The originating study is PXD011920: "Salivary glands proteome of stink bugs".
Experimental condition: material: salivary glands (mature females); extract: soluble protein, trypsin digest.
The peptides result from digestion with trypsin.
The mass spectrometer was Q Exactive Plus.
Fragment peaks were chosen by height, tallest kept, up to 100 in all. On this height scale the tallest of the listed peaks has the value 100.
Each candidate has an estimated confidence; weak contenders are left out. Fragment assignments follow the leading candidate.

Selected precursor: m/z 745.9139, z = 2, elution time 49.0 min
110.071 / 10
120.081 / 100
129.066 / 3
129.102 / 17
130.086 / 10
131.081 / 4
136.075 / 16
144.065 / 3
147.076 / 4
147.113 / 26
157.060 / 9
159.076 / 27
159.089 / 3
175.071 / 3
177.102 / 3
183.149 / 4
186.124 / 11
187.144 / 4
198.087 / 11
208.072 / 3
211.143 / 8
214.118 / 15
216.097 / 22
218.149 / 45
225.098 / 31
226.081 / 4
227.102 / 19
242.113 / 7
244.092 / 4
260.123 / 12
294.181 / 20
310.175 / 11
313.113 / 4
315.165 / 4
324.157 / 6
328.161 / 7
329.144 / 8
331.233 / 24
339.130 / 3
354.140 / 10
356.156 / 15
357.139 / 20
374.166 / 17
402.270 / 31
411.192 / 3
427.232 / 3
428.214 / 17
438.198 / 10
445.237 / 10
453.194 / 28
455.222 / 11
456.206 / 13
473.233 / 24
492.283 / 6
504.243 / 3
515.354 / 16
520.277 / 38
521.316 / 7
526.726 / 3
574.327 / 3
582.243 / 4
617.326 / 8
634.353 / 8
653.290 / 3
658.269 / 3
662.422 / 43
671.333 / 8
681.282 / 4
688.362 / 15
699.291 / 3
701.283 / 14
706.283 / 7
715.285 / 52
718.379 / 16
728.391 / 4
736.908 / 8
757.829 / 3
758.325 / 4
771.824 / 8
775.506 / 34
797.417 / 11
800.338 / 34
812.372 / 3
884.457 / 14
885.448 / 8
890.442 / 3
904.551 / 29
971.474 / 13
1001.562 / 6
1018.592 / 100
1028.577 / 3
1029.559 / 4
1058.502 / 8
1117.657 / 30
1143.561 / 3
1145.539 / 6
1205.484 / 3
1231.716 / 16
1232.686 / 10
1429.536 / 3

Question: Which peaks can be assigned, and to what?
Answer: 120.081 -> imm. F | 129.102 -> y1-H2O | 130.086 -> y1-NH3 | 131.081 -> a2 | 147.113 -> y1 | 159.076 -> b2 | 186.124 -> int. NV-CO | 198.087 -> int. TN-H2O | 214.118 -> int. NV | 216.097 -> int. TN | 218.149 -> y2 | 226.081 -> int. NE-H2O | 242.113 -> b3-H2O | 244.092 -> int. NE | 260.123 -> b3 | 315.165 -> int. TNV | 328.161 -> int. NVN | 331.233 -> y3 | 356.156 -> b4-H2O | 357.139 -> b4-NH3 | 374.166 -> b4 | 402.270 -> y4 | 445.237 -> a5 | 455.222 -> b5-H2O | 456.206 -> b5-NH3 | 473.233 -> b5 | 504.243 -> int. NEIF | 515.354 -> y5 | 662.422 -> y6 | 699.291 -> b7-NH3 | 736.908 -> precursor-H2O^2 | 775.506 -> y7 | 812.372 -> b8-NH3 | 904.551 -> y8 | 1001.562 -> y9-NH3 | 1018.592 -> y9 | 1117.657 -> y10 | 1143.561 -> b11-NH3

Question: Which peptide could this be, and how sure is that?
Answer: TGTNVNEIFLAIAK
Estimated probability: 99%

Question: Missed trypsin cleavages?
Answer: No.

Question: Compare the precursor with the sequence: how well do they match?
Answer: Calculated m/z: 745.9143; error: -0.5 ppm.

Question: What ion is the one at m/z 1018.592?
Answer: m/z: 1018.592 | Ion: y9 | Description: the last 9 residues (NEIFLAIAK), charge 1+

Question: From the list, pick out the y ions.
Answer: y1, y2, y3, y4, y5, y6, y7, y8, y9 and y10.